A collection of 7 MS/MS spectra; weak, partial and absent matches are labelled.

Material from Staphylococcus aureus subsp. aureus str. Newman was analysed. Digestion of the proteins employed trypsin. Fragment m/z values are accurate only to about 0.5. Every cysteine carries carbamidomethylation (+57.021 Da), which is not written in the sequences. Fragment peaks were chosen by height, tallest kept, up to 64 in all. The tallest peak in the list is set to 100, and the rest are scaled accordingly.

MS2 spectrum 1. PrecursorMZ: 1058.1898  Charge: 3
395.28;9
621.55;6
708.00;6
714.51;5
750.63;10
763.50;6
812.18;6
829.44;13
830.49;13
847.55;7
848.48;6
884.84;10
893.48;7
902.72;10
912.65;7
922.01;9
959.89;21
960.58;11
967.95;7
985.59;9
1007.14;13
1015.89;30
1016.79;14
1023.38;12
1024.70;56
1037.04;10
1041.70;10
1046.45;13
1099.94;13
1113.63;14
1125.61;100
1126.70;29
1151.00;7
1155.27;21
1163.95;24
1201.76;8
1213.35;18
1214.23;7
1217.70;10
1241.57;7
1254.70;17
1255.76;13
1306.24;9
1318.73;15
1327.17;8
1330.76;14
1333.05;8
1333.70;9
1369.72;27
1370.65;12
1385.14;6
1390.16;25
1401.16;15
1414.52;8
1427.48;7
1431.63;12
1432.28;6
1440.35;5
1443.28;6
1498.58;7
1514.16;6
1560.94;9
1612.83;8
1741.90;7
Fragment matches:
395.28,y3
621.55,y5
750.63,y6
1125.61,y9
1254.70,y10
1369.72,y11
1612.83,y13
1741.90,y14
922.01,y15++
1099.94,y18++
1163.95,y19++
1213.35,y20++
1327.17,y22++
1401.16,y23++
967.95,y24+++
847.55,b8
1217.70,b11
1330.76,b12
1560.94,b14
902.72,b16++
959.89,b17++
1024.70,b18++
1333.05,b23++
1390.16,b24++
1440.35,b25++
893.48,b16-H2O++
829.44,b8-H2O or b15-H2O++
1126.70,y9 M+1
1255.76,y10 M+1
1370.65,y11 M+1
Shortlist:
1. GITTFDLVQNKLTEDQDEPDYELITFK, probability 99%

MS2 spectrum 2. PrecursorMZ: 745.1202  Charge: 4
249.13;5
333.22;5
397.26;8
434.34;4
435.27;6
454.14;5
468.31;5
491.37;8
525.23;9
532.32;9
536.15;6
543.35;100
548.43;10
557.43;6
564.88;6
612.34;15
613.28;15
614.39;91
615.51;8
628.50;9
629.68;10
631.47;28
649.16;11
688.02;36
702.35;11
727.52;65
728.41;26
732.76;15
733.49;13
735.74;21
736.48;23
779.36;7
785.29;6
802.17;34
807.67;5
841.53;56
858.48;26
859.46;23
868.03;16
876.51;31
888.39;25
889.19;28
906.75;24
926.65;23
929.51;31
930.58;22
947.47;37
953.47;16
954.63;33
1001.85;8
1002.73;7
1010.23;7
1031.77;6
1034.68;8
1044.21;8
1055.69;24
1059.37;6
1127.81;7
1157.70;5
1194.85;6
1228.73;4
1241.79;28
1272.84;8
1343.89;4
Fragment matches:
688.02,y13++
802.17,y15++
858.48,y16++
926.65,y25+++
888.39,b16++
1059.37,b19++
1194.85,b22++
868.03,b24+++
Shortlist:
1. SLEEGQKVEFDIVEGDRGEQAANVVKM, probability 90%

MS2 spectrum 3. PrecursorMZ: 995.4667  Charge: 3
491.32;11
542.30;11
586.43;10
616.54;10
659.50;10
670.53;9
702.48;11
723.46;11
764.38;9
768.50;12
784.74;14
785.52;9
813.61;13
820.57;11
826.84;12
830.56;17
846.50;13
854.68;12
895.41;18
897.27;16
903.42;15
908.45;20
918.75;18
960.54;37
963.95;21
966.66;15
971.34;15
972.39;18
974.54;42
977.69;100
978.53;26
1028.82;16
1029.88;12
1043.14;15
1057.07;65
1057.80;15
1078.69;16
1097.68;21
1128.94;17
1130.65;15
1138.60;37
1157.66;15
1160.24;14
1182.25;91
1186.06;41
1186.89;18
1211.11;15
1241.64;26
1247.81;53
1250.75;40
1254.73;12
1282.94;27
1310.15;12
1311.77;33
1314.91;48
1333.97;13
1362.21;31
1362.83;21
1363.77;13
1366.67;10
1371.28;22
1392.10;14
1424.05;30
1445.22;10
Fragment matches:
1130.65,y11
1028.82,y20++
1057.07,y21++
1138.60,y22++
1182.25,y23++
1247.81,y24++
1311.77,y26++
1362.21,y27++
491.32,b5
616.54,y6 or y12++
Shortlist:
1. FNTGAMSYGSISAEAHETLAQAMNQLGGK, probability 85%

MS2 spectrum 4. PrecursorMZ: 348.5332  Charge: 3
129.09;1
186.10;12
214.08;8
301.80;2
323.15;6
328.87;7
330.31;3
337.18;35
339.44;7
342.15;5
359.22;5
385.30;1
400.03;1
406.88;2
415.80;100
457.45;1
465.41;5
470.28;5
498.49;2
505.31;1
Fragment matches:
359.22,y6++
415.80,y7++
465.41,y8++
214.08,b2
186.10,a2
Shortlist:
1. NVLDNNKVK, probability 99%

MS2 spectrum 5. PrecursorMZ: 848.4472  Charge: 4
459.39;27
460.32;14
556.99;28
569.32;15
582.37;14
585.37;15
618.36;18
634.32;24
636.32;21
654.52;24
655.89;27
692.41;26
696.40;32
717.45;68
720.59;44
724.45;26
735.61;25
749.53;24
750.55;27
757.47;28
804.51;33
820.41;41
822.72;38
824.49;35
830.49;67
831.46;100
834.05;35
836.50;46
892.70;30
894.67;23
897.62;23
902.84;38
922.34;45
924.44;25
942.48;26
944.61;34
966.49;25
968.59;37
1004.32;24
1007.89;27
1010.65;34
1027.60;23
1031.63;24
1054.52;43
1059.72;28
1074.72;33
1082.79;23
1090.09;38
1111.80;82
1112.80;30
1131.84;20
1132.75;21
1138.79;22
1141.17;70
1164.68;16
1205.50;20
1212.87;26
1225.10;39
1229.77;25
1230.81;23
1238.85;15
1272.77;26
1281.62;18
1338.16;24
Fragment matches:
618.36,y6
717.45,y7
830.49,y8
1111.80,y11
1212.87,y12
922.34,y18++
1059.72,y20++
1090.09,b19++
1281.62,b23++
1338.16,b24++
1031.63,b18-H2O++
1112.80,y11 M+1
Shortlist:
1. EYAIVNLDQLNKFEDGTEVTPALLVESGVVK, probability 90%

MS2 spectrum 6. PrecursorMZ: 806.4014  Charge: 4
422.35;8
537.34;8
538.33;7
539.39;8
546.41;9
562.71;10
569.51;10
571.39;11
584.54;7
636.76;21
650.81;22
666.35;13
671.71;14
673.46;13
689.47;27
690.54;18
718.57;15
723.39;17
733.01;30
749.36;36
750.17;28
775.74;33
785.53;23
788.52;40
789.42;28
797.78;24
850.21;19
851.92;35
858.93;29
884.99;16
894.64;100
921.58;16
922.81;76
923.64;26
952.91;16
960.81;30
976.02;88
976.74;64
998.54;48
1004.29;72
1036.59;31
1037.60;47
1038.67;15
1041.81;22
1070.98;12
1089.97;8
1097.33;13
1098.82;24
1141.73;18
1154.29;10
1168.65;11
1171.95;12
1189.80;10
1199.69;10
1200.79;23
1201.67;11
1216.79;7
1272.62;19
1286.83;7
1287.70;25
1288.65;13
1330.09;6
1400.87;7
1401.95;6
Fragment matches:
673.46,y12++
858.93,y15++
894.64,y16++
976.02,y17++
1041.81,y18++
1098.82,y19++
733.01,y19+++
775.74,y20+++
851.92,y22+++
1037.60,y27+++
584.54,b5
1141.73,b10
1272.62,b11
571.39,y5-H2O or b10++
Shortlist:
1. LNEINSDIQNMYAENQGLLETDKTIIDK, probability 45%
2. INEINSDIQNMYAENQGLLETDKTIIDK, probability 45%

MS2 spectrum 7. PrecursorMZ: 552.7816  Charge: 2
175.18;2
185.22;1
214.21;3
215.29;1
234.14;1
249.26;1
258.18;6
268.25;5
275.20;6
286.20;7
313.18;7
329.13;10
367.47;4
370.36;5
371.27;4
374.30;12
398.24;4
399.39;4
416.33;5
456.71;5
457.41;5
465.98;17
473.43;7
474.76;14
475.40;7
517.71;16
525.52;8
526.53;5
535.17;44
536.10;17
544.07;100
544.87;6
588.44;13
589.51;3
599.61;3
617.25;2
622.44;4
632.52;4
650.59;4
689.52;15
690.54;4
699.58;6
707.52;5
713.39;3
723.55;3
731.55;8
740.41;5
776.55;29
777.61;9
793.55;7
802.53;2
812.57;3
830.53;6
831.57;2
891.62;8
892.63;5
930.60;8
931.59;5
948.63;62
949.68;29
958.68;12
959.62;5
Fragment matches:
275.20,y2
374.30,y3
473.43,y4
588.44,y5
689.52,y6
776.55,y7
891.62,y8
948.63,y9
474.76,y9++
214.21,b3
329.13,b4
416.33,b5
632.52,b7
731.55,b8
830.53,b9
958.68,b10
258.18,y2-NH3
465.98,y9-H2O++
398.24,b5-H2O
713.39,b8-H2O
812.57,b9-H2O
802.53,a9
930.60,y9-H2O or a10
544.07,parent-H2O++
589.51,y5 M+1
690.54,y6 M+1
777.61,y7 M+1
831.57,b9 M+1
892.63,y8 M+1
949.68,y9 M+1
959.62,b10 M+1
Shortlist:
1. GVGDSTDVVQK, probability 99%